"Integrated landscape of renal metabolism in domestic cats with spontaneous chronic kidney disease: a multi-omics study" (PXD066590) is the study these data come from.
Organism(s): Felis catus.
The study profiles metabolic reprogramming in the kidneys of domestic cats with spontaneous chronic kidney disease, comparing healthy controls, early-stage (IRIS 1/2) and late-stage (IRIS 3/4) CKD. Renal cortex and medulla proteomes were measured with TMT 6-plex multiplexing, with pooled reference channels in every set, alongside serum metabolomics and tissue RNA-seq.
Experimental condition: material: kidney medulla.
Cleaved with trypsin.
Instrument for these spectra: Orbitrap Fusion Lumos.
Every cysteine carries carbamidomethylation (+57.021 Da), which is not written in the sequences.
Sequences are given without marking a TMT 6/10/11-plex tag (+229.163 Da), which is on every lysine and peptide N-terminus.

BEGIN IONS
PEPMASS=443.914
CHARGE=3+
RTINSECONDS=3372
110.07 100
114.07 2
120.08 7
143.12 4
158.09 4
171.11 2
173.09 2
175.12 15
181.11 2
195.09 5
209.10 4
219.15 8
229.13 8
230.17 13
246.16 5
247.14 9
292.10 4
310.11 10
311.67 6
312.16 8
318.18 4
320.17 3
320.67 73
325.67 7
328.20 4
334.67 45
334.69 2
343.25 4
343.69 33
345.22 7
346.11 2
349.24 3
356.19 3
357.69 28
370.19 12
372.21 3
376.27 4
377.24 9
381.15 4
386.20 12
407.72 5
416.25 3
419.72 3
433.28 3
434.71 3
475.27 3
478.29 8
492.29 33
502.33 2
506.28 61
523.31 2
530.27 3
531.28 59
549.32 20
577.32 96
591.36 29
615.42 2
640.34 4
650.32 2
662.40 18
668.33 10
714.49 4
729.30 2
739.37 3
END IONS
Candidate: WDHAVFVAR
Probability: 99%
Formula: C60[13C]4H93N16[15N]O14
Calculated monoisotopic mass: 1328.7192 Da
Backbone bonds with an ion: 8 of 8
Neutral mass: 1328.720 Da
Order not shown by the fragments: none
What each peak is:
- 110.07: imm. H
- 120.08: imm. F
- 143.12: AV-28 internal
- 158.09: y1-17
- 171.11: AV internal
- 175.12: y1
- 181.11: HA-28 internal
- 209.10: HA internal
- 219.15: VF-28 internal
- 229.13: y2-17
- 230.17: whole tag
- 246.16: y2
- 247.14: VF internal
- 318.18: AVF internal
- 325.67: b3-18^2
- 328.20: y3-17
- 334.67: b3^2
- 345.22: y3
- 370.19: b4^2
- 416.25: b1
- 419.72: b5^2
- 475.27: y4-17
- 492.29: y4
- 531.28: b2
- 591.36: y5
- 640.34: a3
- 650.32: b3-18
- 662.40: y6
- 668.33: b3
- 739.37: b4